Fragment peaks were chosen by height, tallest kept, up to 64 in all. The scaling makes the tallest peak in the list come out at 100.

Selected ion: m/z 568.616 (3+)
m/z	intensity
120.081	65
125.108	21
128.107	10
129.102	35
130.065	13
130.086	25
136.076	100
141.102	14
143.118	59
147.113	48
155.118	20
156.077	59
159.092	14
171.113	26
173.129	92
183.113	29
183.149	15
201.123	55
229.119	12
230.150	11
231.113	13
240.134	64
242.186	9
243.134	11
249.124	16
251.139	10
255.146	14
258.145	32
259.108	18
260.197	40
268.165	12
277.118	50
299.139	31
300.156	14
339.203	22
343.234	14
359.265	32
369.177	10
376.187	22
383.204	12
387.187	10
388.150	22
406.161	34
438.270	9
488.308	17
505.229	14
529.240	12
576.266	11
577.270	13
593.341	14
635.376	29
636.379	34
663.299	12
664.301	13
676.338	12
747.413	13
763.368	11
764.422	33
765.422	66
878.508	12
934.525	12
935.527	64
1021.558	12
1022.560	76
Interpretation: YYVSHQWFPLGAVH
Reliability: 55%
Not ruled out: FTVTNGTNQDEHVIK with an M+1 precursor - 15%
More than one sequence is compatible with the scan.
Labelled peaks (first sequence): 120.081 = F immonium, 136.076 = Y immonium, 156.077 = y1, 159.092 = W immonium, 255.146 = y2, 299.139 = a2, 383.204 = y4, 593.341 = y6

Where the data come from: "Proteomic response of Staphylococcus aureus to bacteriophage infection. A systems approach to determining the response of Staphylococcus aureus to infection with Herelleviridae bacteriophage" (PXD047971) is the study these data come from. The biological material was derived from Staphylococcus aureus. Recorded for this sample: strain: SA191REV (sequence type 239); material: cells; medium: LB. Proteolysis was carried out with trypsin. Spectra were acquired on Q Exactive HF.